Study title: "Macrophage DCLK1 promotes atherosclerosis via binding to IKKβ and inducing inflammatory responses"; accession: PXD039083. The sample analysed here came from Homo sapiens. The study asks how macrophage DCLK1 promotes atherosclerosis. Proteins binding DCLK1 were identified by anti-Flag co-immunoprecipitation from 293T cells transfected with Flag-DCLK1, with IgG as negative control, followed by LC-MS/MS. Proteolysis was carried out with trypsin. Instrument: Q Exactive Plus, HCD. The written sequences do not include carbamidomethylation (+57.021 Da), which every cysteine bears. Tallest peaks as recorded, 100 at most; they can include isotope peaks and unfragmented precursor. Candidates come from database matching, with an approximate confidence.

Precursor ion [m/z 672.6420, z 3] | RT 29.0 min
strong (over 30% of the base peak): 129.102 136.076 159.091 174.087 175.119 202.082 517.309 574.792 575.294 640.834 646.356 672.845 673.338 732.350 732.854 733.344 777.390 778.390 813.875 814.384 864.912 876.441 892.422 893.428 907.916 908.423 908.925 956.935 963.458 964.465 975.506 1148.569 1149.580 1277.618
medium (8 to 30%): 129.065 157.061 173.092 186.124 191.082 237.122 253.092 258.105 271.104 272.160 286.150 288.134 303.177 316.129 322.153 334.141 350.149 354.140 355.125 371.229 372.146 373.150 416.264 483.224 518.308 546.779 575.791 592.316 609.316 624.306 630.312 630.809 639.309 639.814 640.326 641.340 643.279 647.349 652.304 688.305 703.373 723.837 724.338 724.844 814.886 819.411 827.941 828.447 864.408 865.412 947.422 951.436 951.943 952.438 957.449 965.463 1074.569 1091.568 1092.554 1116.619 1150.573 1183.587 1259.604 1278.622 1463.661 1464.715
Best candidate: NSSTYWEGKADMETLQR
ID confidence: 99%
Not ruled out: n/a
Modifications: none; Formula: C85H130N24O31S; Monoisotopic mass: 2014.9055 Da; Share of listed intensity explained: 69%; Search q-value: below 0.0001; Taxon: Homo sapiens; Neutral mass: 2014.904 Da; Residues whose order the peaks leave open: none
Fragment assignments:
m/z 963.458: y8
m/z 732.854: y12^2+ isotope
m/z 202.082: b2
m/z 174.087: a2
m/z 1148.569: y10
m/z 908.423: y15^2+ isotope
m/z 777.390: y6
m/z 892.422: y7
m/z 1149.580: y10 isotope
m/z 732.350: y12^2+
m/z 814.384: y13^2+ isotope
m/z 517.309: y4
m/z 964.465: y8 isotope
m/z 907.916: y15^2+
m/z 1277.618: y11
m/z 136.076: imm Y
m/z 159.091: imm W
m/z 646.356: y5
m/z 893.428: y7 isotope
m/z 175.119: y1
m/z 575.294: y10^2+ isotope
m/z 908.925: y15^2+ 2nd isotope
m/z 864.912: y14^2+ isotope
m/z 574.792: y10^2+
m/z 813.875: y13^2+
m/z 778.390: y6 isotope
m/z 639.309: y11^2+
m/z 630.809: y11-NH3^2+
m/z 1278.622: y11 isotope
m/z 271.104: b3-H2O
m/z 639.814: y11^2+ isotope
m/z 723.837: y12-NH3^2+
m/z 316.129: int(WE)
m/z 630.312: y11-H2O^2+
m/z 864.408: y14^2+
m/z 350.149: int(YW)
m/z 186.124: int(GK)
m/z 814.886: y13^2+ 2nd isotope
m/z 416.264: y3
m/z 1091.568: y9
m/z 373.150: int(WEG)
m/z 965.463: y8 2nd isotope
m/z 322.153: int(YW-CO)
m/z 303.177: y2
m/z 286.150: y2-NH3
m/z 1259.604: y11-H2O
m/z 372.146: b4-H2O
m/z 724.338: y12-NH3^2+ isotope
m/z 288.134: int(WE-CO)
m/z 575.791: y10^2+ 2nd isotope
m/z 518.308: y4 isotope
m/z 724.844: y12-NH3^2+ 2nd isotope
m/z 865.412: y14^2+ 2nd isotope
m/z 951.436: y16^2+